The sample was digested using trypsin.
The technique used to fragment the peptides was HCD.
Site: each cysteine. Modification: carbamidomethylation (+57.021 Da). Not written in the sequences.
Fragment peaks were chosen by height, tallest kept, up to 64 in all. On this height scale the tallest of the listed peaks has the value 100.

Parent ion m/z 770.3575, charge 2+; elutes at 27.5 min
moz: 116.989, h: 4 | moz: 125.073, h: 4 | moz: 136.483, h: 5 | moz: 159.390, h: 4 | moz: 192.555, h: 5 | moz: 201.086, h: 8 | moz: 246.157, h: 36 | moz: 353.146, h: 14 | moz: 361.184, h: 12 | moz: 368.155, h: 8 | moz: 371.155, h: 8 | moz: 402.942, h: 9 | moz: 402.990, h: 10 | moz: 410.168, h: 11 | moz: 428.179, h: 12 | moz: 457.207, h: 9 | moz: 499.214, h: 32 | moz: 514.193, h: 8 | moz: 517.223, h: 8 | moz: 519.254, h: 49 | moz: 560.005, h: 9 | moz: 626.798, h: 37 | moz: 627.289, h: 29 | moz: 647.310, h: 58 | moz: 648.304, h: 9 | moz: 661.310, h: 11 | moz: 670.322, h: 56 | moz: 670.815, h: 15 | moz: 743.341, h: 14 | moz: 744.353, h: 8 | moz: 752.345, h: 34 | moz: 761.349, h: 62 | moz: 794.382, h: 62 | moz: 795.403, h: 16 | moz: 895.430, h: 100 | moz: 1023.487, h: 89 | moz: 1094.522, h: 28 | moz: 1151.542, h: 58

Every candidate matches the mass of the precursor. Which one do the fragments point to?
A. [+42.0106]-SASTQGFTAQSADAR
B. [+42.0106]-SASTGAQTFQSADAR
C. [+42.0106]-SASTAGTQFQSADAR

B = [+42.0106]-SASTGAQTFQSADAR.

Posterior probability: 99%
Peak annotations: 246.157 = y2 +AR | 361.184 = y3 +D | 519.254 = y5 +SA | 647.310 = y6 +Q | 794.382 = y7 +F | 895.430 = y8 +T | 1023.487 = y9 +Q | 1094.522 = y10 +A | 1151.542 = y11 +G | 626.798 = y12++ +T | 670.322 = y13++ +S | 201.086 = b2 +[+42.0106]-SA | 517.223 = b6 | 661.310 = y13-H2O++ | 371.155 = b4-H2O | 428.179 = b5-H2O | 499.214 = b6-H2O | 761.349 = p-H2O++